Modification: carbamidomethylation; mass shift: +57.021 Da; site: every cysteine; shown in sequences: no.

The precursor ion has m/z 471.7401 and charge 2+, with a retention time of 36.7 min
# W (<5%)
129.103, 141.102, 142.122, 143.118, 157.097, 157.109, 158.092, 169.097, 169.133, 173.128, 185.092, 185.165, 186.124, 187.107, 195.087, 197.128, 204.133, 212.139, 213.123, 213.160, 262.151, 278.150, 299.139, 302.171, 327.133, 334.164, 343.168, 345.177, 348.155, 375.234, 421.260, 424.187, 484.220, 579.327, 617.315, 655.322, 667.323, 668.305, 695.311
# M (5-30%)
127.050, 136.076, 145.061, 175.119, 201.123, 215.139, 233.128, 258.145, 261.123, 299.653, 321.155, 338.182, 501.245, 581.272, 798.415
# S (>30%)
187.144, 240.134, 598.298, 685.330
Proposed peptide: unassigned

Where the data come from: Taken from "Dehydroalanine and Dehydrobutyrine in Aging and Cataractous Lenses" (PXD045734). Sampled organism(s): Homo sapiens. Sample conditions: material: lens fiber cells; extract: urea-insoluble fraction; lens region: cortex. Cleavage enzyme: trypsin. Recorded with HCD fragmentation (instrument: Q Exactive).